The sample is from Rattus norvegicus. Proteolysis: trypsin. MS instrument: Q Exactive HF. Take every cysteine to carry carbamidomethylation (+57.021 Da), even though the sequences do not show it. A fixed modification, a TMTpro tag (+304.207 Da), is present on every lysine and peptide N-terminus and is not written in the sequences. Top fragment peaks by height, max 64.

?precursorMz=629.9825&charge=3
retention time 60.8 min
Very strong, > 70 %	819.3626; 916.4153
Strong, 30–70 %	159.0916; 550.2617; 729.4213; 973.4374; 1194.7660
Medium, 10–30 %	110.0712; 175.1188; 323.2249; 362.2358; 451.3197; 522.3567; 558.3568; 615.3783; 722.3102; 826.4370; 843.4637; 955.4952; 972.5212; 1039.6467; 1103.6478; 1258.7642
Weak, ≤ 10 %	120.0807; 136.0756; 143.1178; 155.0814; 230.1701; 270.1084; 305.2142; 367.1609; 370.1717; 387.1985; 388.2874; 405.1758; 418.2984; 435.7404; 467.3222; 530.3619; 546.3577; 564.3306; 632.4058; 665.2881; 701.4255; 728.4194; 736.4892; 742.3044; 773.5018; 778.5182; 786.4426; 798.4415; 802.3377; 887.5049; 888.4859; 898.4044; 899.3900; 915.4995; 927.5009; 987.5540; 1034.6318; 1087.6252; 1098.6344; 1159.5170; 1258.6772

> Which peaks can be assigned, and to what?
175.1188 -> y1 +R, 387.1985 -> y3 +PD, 550.2617 -> y4 +Y, 665.2881 -> y5 +D, 722.3102 -> y6 +G, 819.3626 -> y7 +P, 916.4153 -> y8 +P, 973.4374 -> y9 +G, 1159.5170 -> y10 +W, 362.2358 -> b1 +G, 558.3568 -> b3 +PV, 615.3783 -> b4 +G, 729.4213 -> b5 +N, 915.4995 -> b6 +W, 972.5212 -> b7 +G, 370.1717 -> y3-NH3, 802.3377 -> y7-NH3, 898.4044 -> y8-H2O, 899.3900 -> y8-NH3, 955.4952 -> b7-NH3, 530.3619 -> a3, 701.4255 -> a5, 887.5049 -> a6, 155.0814 -> internal GP, 270.1084 -> internal PGD, 367.1609 -> internal PPGD, 136.0756 -> imm(Y), 159.0916 -> imm(W), 305.2142 -> whole tag

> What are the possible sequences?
{"GPVGNWGPPGDYPDR": "99%"}

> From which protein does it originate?
Protein PRRC2A (Prrc2a, Q6MG48), residues 417 to 431; number of other genes with the same peptide: 1.